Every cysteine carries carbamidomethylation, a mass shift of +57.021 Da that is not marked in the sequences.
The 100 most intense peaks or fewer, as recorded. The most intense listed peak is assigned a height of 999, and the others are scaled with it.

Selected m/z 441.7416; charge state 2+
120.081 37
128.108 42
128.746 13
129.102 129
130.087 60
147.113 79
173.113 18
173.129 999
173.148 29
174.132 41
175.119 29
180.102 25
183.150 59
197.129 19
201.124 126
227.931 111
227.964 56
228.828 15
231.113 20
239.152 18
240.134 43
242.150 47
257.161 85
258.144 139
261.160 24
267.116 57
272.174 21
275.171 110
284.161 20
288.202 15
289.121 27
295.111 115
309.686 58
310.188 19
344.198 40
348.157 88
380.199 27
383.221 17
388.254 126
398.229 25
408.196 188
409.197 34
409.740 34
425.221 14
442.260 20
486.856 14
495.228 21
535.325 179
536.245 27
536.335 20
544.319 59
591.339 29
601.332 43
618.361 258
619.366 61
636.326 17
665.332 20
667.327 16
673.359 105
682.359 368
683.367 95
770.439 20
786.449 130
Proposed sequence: SLM(ox)FLQK
Certainty: 0.50
Not ruled out: SIM(ox)FIQK (0.50)
Neutral mass: 881.469 Da
What each peak is under the best match:
y1: 147.113
y2: 275.171
y3: 388.254
y4: 535.325
y5: 682.359
y6++: 398.229
b2: 201.124
b3: 348.157
b4: 495.228
y1-H2O: 129.102
y1-NH3: 130.087
y2-H2O: 257.161
y2-NH3: 258.144
y5-CH4SO: 618.361
y5-NH3: 665.332
b3-CH4SO: 284.161
a2: 173.129
precursor-CH4SO++: 409.740
internal-LQ: 242.150
internal-FL: 261.160
internal-M(ox)F-CO: 267.116
internal-M(ox)F: 295.111
internal-LM(ox)F: 408.196
imm F: 120.081
a2 M+1: 174.132
internal-LM(ox)F M+1: 409.197
y5-CH4SO M+1: 619.366
y5 M+1: 683.367

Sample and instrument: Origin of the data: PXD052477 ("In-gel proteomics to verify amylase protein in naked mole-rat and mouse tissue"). Organisms in this study: Mus musculus and Heterocephalus glaber. Experimental condition: extract: in-gel tryptic digest. Proteolysis: trypsin. Spectra were recorded on Orbitrap Exploris 480 using HCD fragmentation.